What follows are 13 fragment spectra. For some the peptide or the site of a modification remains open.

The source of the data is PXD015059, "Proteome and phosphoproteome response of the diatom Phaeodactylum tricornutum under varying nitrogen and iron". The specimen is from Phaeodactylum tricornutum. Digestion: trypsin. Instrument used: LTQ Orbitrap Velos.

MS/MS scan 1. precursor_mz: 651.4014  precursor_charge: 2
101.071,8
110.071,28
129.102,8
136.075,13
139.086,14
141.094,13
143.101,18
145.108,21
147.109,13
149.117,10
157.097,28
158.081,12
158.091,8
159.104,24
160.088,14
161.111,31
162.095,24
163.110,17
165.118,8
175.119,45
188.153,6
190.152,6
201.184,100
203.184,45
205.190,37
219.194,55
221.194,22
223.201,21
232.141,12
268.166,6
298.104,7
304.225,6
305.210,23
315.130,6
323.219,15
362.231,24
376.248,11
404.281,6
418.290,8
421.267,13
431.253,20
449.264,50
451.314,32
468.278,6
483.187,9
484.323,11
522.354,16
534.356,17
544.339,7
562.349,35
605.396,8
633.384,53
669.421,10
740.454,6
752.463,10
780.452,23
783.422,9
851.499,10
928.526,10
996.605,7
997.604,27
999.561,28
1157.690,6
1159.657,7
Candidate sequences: {"[iTRAQ8plex]-GSIAFAK[iTRAQ8plex]": "fairly confident, 90%"}
Ions assigned:
| m/z | ion |
|---|---|
| 633.384 | b4 |
| 449.264 | b2 |
| 562.349 | b3 |
| 451.314 | y1 |
| 362.231 | b1 |
| 780.452 | b5 |
| 305.210 | cleaved tag |
| 431.253 | b2-18 |
| 534.356 | a3 |
| 522.354 | y2 |
| 421.267 | a2 |
| 669.421 | y3 |
| 851.499 | b6 |
| 544.339 | b3-18 |
| 740.454 | y4 |

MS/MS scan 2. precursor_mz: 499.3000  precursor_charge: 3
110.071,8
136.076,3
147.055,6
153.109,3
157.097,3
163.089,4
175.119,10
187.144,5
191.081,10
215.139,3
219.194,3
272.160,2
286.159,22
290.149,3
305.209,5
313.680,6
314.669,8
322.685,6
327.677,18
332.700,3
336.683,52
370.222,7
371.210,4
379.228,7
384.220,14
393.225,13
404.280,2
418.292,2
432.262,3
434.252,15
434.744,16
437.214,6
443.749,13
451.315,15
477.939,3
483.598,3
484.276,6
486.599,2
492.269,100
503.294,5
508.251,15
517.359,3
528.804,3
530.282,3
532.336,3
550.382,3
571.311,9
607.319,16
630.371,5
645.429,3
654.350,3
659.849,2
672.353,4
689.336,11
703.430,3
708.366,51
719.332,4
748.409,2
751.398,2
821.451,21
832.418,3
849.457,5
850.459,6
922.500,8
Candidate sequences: no confident match

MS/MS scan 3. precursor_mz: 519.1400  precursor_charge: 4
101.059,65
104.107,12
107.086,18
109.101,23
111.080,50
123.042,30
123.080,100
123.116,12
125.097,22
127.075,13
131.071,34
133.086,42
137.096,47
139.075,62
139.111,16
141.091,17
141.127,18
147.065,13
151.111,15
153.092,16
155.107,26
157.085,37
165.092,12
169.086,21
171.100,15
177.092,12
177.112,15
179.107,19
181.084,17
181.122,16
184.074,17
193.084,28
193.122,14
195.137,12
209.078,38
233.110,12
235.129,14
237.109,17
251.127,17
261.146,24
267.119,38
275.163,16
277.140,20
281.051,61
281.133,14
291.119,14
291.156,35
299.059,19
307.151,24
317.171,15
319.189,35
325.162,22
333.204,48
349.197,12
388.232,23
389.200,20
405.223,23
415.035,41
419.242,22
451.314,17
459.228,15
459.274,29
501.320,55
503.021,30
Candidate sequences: unidentified

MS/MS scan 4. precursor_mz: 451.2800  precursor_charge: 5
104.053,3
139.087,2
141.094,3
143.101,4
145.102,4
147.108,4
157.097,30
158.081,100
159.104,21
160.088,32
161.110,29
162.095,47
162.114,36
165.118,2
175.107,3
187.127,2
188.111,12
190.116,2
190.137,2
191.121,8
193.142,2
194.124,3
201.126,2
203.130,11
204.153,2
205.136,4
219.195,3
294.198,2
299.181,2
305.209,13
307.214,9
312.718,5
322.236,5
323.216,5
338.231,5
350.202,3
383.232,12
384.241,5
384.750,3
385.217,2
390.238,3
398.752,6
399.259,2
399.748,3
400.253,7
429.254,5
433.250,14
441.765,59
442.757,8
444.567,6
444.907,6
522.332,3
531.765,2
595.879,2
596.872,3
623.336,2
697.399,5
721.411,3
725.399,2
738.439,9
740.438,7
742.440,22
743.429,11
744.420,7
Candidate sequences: no peptide assigned

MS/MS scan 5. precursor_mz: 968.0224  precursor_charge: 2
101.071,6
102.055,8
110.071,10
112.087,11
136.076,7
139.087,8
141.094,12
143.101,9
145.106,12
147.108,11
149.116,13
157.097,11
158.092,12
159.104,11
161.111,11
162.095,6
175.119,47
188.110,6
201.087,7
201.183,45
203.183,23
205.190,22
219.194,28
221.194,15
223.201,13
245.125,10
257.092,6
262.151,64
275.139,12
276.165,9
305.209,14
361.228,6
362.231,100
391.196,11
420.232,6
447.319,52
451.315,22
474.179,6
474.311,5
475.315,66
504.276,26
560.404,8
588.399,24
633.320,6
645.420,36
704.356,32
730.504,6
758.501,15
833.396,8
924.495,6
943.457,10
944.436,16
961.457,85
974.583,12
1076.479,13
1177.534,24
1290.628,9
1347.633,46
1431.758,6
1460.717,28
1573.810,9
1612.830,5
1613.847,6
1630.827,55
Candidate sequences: {"[iTRAQ8plex]-GLLGITDQQAEIESR with an M+1 precursor": "fairly confident, 90%"}
Ions assigned:
| m/z | ion |
|---|---|
| 362.231 | b1 |
| 475.315 | b2 |
| 262.151 | y2 |
| 447.319 | a2 |
| 175.119 | y1 |
| 645.420 | b4 |
| 704.356 | y6 |
| 504.276 | y4 |
| 588.399 | b3 |
| 758.501 | b5 |
| 158.092 | y1-17 |
| 974.583 | b7 |
| 391.196 | y3 |
| 112.087 | imm(R-17) |
| 245.125 | y2-17 |
| 943.457 | y8-17 |
| 560.404 | a3 |
| 102.055 | imm(E) |
| 201.087 | int. AE |
| 633.320 | y5 |
| 101.071 | imm(Q) |

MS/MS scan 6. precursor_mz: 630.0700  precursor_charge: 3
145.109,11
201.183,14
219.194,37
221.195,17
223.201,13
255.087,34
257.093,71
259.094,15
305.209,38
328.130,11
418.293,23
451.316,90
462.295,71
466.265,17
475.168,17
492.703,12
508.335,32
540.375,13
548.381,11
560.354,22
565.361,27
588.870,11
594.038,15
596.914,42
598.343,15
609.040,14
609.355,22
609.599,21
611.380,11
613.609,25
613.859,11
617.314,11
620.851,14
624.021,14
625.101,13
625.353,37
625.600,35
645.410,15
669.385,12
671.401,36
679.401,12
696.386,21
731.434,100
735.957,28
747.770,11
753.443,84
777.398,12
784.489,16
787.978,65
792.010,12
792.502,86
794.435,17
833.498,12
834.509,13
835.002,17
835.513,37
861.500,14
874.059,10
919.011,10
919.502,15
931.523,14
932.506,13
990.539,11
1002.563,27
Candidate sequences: {"[iTRAQ8plex]-IYDLPVK[iTRAQ8plex]K[iTRAQ8plex]": "tentative, 40%"}
Ions assigned:
| m/z | ion |
|---|---|
| 451.316 | y1 |
| 596.914 | y5^2 |
| 305.209 | cleaved tag |
| 735.957 | y7^2 |
| 418.293 | b1 |
| 696.386 | b3 |
| 540.375 | y4^2 |

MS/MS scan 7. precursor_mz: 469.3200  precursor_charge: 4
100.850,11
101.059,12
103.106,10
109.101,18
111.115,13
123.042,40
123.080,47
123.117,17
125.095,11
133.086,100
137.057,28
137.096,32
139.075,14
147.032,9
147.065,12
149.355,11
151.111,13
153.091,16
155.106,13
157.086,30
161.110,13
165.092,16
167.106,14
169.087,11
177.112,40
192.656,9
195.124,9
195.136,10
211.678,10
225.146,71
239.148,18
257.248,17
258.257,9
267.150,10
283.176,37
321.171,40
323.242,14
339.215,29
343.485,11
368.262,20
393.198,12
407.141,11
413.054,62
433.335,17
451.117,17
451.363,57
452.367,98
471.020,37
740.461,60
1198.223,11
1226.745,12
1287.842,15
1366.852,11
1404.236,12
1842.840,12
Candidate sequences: unidentified

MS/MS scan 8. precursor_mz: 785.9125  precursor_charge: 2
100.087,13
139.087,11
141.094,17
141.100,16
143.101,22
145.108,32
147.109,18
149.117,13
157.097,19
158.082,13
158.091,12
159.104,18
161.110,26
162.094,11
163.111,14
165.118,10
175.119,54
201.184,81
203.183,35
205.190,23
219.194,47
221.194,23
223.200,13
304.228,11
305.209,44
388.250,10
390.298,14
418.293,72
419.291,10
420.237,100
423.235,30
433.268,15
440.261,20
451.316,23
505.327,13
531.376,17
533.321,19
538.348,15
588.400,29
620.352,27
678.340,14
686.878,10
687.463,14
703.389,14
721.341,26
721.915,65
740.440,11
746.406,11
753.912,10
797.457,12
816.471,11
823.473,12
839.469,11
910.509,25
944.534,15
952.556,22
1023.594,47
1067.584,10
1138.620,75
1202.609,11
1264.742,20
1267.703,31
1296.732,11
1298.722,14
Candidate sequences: no peptide assigned

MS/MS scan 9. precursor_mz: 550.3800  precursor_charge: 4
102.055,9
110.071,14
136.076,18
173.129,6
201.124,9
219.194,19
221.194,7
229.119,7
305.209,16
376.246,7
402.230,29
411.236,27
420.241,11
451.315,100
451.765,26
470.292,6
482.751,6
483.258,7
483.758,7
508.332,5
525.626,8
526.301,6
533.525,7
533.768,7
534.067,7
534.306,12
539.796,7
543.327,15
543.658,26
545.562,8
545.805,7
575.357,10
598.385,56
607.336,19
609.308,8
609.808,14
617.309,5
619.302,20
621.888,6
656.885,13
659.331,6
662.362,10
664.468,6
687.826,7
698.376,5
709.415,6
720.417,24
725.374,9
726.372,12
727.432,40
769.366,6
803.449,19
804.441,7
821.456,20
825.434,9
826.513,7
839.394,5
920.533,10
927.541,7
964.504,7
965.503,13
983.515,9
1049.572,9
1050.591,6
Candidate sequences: none found

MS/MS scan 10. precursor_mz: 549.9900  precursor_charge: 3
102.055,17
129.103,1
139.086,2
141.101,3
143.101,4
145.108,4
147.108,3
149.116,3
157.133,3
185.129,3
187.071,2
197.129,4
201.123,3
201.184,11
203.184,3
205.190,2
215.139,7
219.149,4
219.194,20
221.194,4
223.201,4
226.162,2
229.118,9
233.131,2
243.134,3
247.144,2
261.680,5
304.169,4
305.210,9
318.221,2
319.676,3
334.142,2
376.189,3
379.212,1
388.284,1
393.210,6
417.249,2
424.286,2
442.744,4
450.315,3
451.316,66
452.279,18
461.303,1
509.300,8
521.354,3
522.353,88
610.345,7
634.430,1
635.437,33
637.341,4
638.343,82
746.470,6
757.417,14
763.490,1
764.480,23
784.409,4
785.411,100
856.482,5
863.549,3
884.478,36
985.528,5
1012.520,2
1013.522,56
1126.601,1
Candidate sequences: no reliable match

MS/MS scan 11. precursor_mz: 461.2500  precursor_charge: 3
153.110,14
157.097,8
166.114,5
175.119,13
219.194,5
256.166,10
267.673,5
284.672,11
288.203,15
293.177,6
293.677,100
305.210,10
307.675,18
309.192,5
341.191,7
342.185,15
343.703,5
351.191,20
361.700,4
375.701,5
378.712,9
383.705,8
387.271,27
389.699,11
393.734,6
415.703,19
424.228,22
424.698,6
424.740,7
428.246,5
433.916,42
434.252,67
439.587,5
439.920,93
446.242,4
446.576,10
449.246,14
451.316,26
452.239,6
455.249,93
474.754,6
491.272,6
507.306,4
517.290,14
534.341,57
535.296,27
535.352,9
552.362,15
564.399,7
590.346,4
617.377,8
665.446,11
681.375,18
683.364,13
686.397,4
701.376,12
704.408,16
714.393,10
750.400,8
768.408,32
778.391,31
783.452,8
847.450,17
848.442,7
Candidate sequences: {"[iTRAQ8plex]-EGVQFGGDLR": "doubtful, 30%"}
Ions assigned:
| m/z | ion |
|---|---|
| 455.249 | precursor-18^3 |
| 434.252 | b1 |
| 847.450 | b5-18 |
| 288.203 | y2 |
| 175.119 | y1 |
| 701.376 | b4-17 |
| 305.210 | cleaved tag |
| 848.442 | b5-17 |
| 491.272 | b2 |
| 474.754 | y9^2 |
| 446.242 | y8^2 |
| 590.346 | b3 |

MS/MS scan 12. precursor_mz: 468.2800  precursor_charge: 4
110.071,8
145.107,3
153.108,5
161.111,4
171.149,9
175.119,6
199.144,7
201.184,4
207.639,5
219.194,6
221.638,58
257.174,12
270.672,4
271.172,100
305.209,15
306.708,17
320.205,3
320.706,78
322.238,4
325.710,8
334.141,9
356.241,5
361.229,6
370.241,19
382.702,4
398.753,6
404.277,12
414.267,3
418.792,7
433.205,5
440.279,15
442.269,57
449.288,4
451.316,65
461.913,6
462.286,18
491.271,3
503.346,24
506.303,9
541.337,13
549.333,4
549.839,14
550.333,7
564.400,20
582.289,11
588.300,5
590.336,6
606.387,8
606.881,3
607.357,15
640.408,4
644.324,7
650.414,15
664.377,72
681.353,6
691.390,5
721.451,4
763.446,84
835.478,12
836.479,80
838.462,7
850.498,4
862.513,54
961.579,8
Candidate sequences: unidentified

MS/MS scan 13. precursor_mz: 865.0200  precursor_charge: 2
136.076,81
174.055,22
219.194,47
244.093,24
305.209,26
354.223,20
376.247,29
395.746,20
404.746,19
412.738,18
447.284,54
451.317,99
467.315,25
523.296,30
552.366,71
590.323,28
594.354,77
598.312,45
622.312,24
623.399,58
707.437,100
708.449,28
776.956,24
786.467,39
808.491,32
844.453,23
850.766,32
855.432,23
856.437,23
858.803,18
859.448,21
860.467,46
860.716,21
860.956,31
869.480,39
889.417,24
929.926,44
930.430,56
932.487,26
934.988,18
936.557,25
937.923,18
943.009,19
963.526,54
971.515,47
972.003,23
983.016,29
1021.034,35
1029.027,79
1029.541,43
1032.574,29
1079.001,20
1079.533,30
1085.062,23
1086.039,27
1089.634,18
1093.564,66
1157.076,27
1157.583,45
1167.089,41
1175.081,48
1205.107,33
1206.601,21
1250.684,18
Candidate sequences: not identified